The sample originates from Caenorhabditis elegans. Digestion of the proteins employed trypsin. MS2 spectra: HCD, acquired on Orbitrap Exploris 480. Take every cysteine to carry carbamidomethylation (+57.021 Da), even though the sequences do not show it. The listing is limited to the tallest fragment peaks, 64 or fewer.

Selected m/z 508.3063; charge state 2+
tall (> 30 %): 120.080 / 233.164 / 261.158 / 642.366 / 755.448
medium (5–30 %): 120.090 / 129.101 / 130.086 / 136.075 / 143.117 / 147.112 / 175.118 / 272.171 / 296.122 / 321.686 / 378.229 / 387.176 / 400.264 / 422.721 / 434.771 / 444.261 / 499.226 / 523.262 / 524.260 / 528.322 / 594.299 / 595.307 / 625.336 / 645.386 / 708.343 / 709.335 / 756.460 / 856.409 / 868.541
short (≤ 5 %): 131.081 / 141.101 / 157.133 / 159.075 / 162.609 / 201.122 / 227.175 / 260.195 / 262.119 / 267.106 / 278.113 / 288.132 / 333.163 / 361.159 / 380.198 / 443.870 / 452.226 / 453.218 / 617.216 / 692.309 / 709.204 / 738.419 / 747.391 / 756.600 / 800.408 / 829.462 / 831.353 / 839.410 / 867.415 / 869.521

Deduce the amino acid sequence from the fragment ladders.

A precursor at m/z 508.3063 with charge 2+ means a neutral mass of 1014.598 Da.

y series, read from the C-terminus, starting from water plus a proton (19.018):
y1 175.118: +156.100 = R
y2 272.171: +97.053 = P
y3 400.264: +128.093 = K
y4 528.322: +128.058 = Q
y5 642.366: +114.044 = N
y6 755.448: +113.082 = L/I
y7 868.541: +113.093 = L/I
Delta mass, final y ion to intact peptide (MH+): 147.06 = F

Calculated mass 1014.597 Da; matched peptide FLINQKPR. These steps cannot tell L from I.

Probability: 0.99
Peak assignments: 175.12 (y_1 +R), 272.17 (y_2 +P), 400.26 (y_3 +K), 528.32 (y_4 +Q), 642.37 (y_5 +N), 321.69 (y_5^2), 755.45 (y_6 +I), 378.23 (y_6^2), 868.54 (y_7 +L), 434.77 (y_7^2), 261.16 (b_2 +FL), 625.34 (y_5-17), 738.42 (y_6-17), 233.16 (a_2), 227.18 (int LI), 120.08 (imm(F))